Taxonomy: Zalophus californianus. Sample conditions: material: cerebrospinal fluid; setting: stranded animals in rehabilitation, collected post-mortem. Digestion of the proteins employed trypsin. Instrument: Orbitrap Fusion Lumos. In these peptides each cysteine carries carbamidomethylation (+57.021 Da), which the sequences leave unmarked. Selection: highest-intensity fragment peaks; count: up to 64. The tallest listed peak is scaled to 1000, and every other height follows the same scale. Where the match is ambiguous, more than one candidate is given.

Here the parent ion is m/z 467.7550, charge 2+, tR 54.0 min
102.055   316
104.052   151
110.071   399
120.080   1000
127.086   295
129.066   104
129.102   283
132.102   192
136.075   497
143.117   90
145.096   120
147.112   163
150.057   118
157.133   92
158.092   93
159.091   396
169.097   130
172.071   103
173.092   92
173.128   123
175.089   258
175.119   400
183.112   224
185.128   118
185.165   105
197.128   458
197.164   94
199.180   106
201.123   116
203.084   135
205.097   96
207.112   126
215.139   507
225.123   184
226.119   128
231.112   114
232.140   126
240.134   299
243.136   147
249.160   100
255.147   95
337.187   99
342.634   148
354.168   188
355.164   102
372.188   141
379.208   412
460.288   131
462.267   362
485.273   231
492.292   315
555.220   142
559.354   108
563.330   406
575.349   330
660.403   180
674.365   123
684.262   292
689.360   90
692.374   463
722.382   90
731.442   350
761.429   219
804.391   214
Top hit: ELEAIFGR (90%); else KNELFGNL (5%)
More than one peptide fits the precursor and some of the fragments.
Mods: none | Formula: C42H67N11O13 | Precursor mass error: +3.7 ppm | Intensity explained: 34% | Precursor neutral mass: 933.495 Da
Annotation for the leading candidate:
| m/z | ion |
|---|---|
| 102.055 | a1 |
| 120.080 | imm. F |
| 158.092 | y1-NH3 |
| 175.119 | y1 |
| 215.139 | a2 |
| 225.123 | b2-H2O |
| 232.140 | y2 |
| 243.136 | b2 |
| 354.168 | b3-H2O |
| 379.208 | y3 |
| 492.292 | y4 |
| 563.330 | y5 |
| 674.365 | y6-H2O |
| 692.374 | y6 |